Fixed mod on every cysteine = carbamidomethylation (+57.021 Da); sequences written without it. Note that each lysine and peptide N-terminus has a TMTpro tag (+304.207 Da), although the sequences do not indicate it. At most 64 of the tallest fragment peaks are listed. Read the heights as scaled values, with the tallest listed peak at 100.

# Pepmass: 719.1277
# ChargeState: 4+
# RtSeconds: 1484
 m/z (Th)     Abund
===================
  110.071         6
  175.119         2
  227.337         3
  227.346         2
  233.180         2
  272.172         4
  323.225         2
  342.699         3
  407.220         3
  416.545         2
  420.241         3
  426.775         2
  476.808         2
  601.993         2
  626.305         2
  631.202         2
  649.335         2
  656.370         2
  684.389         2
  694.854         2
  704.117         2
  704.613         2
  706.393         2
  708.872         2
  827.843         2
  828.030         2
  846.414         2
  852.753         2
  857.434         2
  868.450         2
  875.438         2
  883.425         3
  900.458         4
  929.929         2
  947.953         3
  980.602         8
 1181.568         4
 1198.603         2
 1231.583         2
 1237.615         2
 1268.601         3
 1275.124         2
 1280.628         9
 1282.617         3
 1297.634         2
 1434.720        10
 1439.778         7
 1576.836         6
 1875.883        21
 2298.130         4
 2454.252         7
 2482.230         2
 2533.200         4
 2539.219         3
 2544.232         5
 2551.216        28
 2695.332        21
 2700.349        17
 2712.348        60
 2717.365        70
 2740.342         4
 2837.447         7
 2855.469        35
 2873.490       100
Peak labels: 110.07: Imm-H | 175.12: y1 | 272.17: y2 | 342.70: y5 2+ | 407.22: y6 2+ | 420.24: b1 | 426.78: b2 2+ | 601.99: b9 3+ | 649.34: y10 2+ | 684.39: y5 | 846.41: y13 2+ | 900.46: b16 3+ | 980.60: b3 | 1181.57: y9-NH3 | 1198.60: y9 | 1280.63: y10-NH3 | 1434.72: y11 | 1439.78: b6 | 1576.84: b7 | 1875.88: y14-H2O | 2454.25: y16 | 2873.49: precursor
Top candidate: DKQW(ox)QEHVQQEEQQRPR
Estimated probability: 0.90
Modifications: oxidation on W4 | Chemical formula: C110[13C]14H195N35[15N]4O39 | Precursor mass error: -0.3 ppm | Bonds covered: 12 of 16 | Source protein: Intersectin-1 (Itsn1, Q9WVE9) | Species: Rattus norvegicus | Neutral mass: 2872.482 Da

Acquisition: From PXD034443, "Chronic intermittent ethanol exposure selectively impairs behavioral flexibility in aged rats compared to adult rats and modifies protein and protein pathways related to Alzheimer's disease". Organism: Rattus norvegicus. The sample: material: hippocampus; time: young adult (8 weeks old at start); tmt mix: ethanol gavage and water gavage rats; fraction: 20. The digest was prepared with trypsin. Measured on Q Exactive HF.